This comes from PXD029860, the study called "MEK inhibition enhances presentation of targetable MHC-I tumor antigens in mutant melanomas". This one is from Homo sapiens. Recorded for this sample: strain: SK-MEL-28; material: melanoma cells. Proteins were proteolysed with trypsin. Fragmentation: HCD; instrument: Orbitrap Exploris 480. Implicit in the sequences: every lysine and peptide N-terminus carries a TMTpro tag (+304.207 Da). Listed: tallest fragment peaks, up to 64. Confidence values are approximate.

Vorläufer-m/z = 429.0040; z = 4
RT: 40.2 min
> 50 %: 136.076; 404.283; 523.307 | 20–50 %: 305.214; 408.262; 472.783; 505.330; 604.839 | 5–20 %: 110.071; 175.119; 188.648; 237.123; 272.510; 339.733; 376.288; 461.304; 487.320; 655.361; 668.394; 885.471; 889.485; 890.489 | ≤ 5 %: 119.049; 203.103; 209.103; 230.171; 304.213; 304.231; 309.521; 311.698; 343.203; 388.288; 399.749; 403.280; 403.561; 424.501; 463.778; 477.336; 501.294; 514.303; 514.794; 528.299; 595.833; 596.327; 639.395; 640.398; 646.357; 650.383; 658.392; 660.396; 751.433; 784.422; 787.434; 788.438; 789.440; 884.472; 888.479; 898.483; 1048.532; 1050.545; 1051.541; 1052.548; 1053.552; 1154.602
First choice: VTYTEHAKR
How sure: 0.99
Next best: none in contention
Molecular formula: C64[13C]14H127N17[15N]4O21
Error: +0.1 ppm
Intensity explained: 81%
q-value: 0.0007
Specificity: one end was not made by the enzyme
Fragment ions: 175.119: y(1), 304.213: y(2) 2+, 339.733: y(3) 2+, 408.262: y(4) 2+, 272.510: y(4) 3+, 472.783: y(5) 2+, 523.307: y(6) 2+, 604.839: y(7) 2+, 403.561: y(7) 3+, 655.361: y(8) 2+, 404.283: b(1), 505.330: b(2), 668.394: b(3), 898.483: b(5), 399.749: y(4)-NH3 2+, 463.778: y(5)-H2O 2+, 514.303: y(6)-H2O 2+, 514.794: y(6)-NH3 2+, 595.833: y(7)-H2O 2+, 596.327: y(7)-NH3 2+, 646.357: y(8)-H2O 2+, 487.320: b(2)-H2O, 650.383: b(3)-H2O, 751.433: b(4)-H2O, 376.288: a(1), 477.336: a(2), 640.398: a(3), 424.501: parent-H2O 4+, 209.103: int. HA, 110.071: immonium H, 136.076: immonium Y, 305.214: whole tag